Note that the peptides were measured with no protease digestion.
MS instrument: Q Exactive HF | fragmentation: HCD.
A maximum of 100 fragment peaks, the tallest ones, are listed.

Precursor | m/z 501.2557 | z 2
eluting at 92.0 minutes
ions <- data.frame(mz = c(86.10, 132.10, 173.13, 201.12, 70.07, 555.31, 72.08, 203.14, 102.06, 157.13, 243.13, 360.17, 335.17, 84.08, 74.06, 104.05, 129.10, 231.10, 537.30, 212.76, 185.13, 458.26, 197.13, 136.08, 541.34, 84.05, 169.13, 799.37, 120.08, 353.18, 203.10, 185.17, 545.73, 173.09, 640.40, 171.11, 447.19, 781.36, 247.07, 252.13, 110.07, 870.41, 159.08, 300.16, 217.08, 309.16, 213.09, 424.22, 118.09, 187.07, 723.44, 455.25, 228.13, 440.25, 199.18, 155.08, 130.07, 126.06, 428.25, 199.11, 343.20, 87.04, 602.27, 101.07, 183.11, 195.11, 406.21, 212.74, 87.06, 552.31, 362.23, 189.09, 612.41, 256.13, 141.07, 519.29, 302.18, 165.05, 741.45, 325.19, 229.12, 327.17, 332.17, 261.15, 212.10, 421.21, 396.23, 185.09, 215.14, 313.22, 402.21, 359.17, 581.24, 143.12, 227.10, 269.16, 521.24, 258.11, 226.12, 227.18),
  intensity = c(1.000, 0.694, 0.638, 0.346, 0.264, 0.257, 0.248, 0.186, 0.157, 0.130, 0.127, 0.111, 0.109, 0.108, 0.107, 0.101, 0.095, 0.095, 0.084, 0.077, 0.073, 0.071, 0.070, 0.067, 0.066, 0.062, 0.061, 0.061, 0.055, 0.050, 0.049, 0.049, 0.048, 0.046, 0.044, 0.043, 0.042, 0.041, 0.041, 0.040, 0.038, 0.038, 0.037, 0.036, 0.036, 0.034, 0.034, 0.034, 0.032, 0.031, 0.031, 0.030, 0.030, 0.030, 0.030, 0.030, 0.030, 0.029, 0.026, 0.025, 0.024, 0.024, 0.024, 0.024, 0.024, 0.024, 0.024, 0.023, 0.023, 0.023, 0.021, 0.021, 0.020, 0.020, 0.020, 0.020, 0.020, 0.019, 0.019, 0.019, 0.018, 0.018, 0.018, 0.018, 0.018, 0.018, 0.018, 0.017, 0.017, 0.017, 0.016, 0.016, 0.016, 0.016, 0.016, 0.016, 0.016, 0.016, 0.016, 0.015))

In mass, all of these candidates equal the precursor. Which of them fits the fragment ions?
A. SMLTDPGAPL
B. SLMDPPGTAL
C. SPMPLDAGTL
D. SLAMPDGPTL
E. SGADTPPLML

Candidate B.

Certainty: very strong, 99%
Ions assigned:
m/z 70.07: imm. P
m/z 74.06: imm. T
m/z 86.10: imm. L/I
m/z 104.05: imm. M
m/z 132.10: y(1)
m/z 141.07: int. GT-H2O
m/z 155.08: int. PG
m/z 159.08: int. GT
m/z 173.09: int. TA
m/z 173.13: a(2)
m/z 183.11: b(2)-H2O
m/z 185.09: int. DP-CO
m/z 185.13: y(2)-H2O
m/z 195.11: int. PP
m/z 201.12: b(2)
m/z 203.14: y(2)
m/z 213.09: int. DP
m/z 247.07: int. MD
m/z 252.13: int. PPG
m/z 256.13: int. PGT
m/z 327.17: int. PGTA
m/z 332.17: b(3)
m/z 343.20: y(4)-H2O
m/z 353.18: int. PPGT
m/z 424.22: int. PPGTA
m/z 440.25: y(5)-H2O
m/z 447.19: b(4)
m/z 458.26: y(5)
m/z 537.30: y(6)-H2O
m/z 555.31: y(6)
m/z 781.36: b(8)-H2O
m/z 799.37: b(8)
m/z 870.41: b(9)